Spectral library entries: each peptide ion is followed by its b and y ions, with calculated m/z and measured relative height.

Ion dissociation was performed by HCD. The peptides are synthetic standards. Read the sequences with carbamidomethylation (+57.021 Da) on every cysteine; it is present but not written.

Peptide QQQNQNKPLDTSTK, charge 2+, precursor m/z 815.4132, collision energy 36
147.113[19] <y1>
248.160[25] <y2>
257.124[17] <b2>
335.193[28] <y3>
385.183[4] <b3>
436.240[40] <y4>
551.267[21] <y5>
761.404[100] <y7>
889.499[6] <y8>
1245.643[8] <y11>

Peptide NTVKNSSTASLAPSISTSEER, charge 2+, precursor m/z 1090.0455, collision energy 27
216.098[10] <b2>
304.162[6] <y2>
315.166[10] <b3>
520.236[7] <y4>
557.304[10] <b5>
644.336[8] <b6>
708.316[22] <y6>
932.966[33] <y18²⁺>
982.500[16] <y19²⁺>
1005.485[100] <y9>
1076.522[42] <y10>
1103.569[16] <b11>
1174.606[36] <b12>
1189.606[22] <y11>
1276.638[28] <y12>
1347.675[22] <y13>
1448.723[12] <y14>
1471.775[7] <b15>
1535.755[14] <y15>
1622.787[20] <y16>
1736.830[27] <y17>
1864.925[9] <y18>

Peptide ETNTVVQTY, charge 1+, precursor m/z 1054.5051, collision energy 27
182.081[17] <y1>
283.129[17] <y2>
345.140[14] <b3>
411.187[24] <y3>
446.188[63] <b4>
510.256[14] <y4>
545.257[100] <b5>
644.325[57] <b6>
710.372[9] <y6>
772.384[17] <b7>
873.431[20] <b8>

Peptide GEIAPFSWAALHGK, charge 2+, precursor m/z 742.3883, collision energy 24
147.113[1] <y1>
187.071[8] <b2>
204.134[5] <y2>
300.155[46] <b3>
341.193[7] <y3>
371.193[28] <b4>
454.277[3] <y4>
468.245[2] <b5>
525.314[3] <y5>
557.296[74] <y10²⁺>
592.814[37] <y11²⁺>
596.352[5] <y6>
615.314[1] <b6>
649.356[11] <y12²⁺>
702.346[2] <b7>
782.431[6] <y7>
869.463[11] <y8>
888.425[1] <b8>
959.462[2] <b9>
1016.531[6] <y9>
1030.499[2] <b10>
1113.584[100] <y10>
1143.583[2] <b11>
1184.621[14] <y11>
1280.642[4] <b12>
1297.705[3] <y12>

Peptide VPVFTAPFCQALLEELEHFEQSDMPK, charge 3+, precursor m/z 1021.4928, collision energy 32
147.113[12] <y1>
197.128[100] <b2>
244.166[67] <y2>
296.197[28] <b3>
375.206[26] <y3>
443.265[12] <b4>
490.233[5] <y4>
544.313[9] <b5>
559.750[6] <y9²⁺>
577.265[13] <y5>
615.350[16] <b6>
705.324[11] <y6>
712.403[2] <b7>
745.335[3] <y12²⁺>
834.366[9] <y7>
859.471[5] <b8>
958.459[3] <y16²⁺>
981.435[16] <y8>
1019.502[2] <b9>
1102.504[4] <y18²⁺>
1118.494[15] <y9>
1176.038[4] <y19²⁺>
1218.598[4] <b11>
1224.564[27] <y20²⁺>
1247.536[12] <y10>
1260.083[8] <y21²⁺>
1310.607[5] <y22²⁺>
1331.682[5] <b12>
1384.141[4] <y23²⁺>
1489.663[9] <y12>
1618.705[10] <y13>
1731.789[10] <y14>
1844.874[4] <y15>
1915.911[2] <y16>

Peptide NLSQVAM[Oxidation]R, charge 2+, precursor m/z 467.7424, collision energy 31
175.119[7] <y1>
228.134[36] <b2>
310.663[1] <y5²⁺>
315.166[6] <b3>
322.154[5] <y2>
354.179[2] <y6²⁺>
393.191[21] <y3>
492.260[23] <y4>
620.318[25] <y5>
707.350[100] <y6>
820.435[2] <y7>

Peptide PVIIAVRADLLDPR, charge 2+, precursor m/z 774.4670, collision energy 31
175.119[4] <y1>
197.128[1] <b2>
272.172[100] <y2>
310.213[1] <b3>
423.297[1] <b4>
494.334[1] <b5>
613.367[1] <y5>
728.394[1] <y6>
749.503[1] <b7>
799.431[1] <y7>
935.567[3] <b9>
1048.651[1] <b10>
1161.735[1] <b11>
1276.762[68] <b12>